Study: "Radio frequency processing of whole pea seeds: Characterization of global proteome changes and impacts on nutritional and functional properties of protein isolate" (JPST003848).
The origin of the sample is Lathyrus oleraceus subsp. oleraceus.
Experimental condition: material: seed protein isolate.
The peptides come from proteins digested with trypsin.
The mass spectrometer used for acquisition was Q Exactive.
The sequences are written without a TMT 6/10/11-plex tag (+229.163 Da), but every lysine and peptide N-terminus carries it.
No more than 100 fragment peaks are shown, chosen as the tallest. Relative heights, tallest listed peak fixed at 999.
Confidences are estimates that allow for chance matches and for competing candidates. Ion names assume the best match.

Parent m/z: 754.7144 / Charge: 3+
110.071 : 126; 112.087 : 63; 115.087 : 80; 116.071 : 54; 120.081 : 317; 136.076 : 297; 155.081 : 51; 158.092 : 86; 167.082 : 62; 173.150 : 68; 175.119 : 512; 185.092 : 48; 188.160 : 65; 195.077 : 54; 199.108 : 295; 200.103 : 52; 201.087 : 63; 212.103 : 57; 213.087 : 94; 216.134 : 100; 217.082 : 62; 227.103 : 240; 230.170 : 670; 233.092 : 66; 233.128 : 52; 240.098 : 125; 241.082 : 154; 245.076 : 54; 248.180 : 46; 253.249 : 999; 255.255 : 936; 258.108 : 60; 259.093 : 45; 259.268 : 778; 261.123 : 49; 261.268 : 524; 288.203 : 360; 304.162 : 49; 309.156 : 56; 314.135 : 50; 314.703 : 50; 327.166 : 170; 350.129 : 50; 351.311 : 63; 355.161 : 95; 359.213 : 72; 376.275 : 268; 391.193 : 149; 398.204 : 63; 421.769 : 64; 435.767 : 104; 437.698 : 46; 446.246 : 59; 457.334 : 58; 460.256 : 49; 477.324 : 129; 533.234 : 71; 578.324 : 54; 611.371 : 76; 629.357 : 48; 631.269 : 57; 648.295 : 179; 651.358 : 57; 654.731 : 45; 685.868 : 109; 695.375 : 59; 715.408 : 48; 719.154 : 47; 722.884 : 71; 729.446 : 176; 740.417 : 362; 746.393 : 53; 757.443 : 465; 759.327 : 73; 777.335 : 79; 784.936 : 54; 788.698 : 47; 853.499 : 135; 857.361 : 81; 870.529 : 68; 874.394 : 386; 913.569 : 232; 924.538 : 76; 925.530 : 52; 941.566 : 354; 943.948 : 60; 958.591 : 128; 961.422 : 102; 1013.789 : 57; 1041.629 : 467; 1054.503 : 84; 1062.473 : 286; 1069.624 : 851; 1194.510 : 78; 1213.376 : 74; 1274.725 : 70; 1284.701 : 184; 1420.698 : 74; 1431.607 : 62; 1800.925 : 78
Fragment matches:
| m/z | ion |
|---|---|
| 175.119 | y1 +R |
| 304.162 | y2 +E |
| 391.193 | y3 +S |
| 648.295 | y5 +QE |
| 777.335 | y6 +E |
| 874.394 | y7 +P |
| 437.698 | y7++ |
| 961.422 | y8 +S |
| 1062.473 | y9 +T |
| 314.703 | b3++ +LRE |
| 757.443 | b4 +E |
| 870.529 | b5 +L |
| 435.767 | b5++ |
| 941.566 | b6 +A |
| 1069.624 | b7 +Q |
| 651.358 | b9++ +MT |
| 158.092 | y1-NH3 |
| 631.269 | y5-NH3 |
| 759.327 | y6-H2O |
| 857.361 | y7-NH3 |
| 611.371 | b3-NH3 |
| 740.417 | b4-NH3 |
| 853.499 | b5-NH3 |
| 924.538 | b6-NH3 |
| 685.868 | b10-H2O++ |
| 729.446 | a4 |
| 913.569 | a6 |
| 1041.629 | a7 |
| 314.135 | SPE internal |
| 355.161 | PEQ internal |
| 112.087 | R-NH3 immonium |
| 230.170 | cleaved tag |
Peptide matches:
  LREELAQMTSPEQESER | very strong, 99%
Mods: only the fixed ones | Elemental formula: C90[13C]4H157N26[15N]O35S | Theoretical neutral mass: 2261.1161 Da | Matched intensity: 42% | Cleavages seen: 13 of 16 | Protein match: Eukaryotic translation initiation factor isoform 4G-1 (KIW84_040287, A0A9D4X4U4) | Taxon: Pisum sativum | Neutral mass: 2261.121 Da | Stretches of unproven order: L1-E3, Q13-E14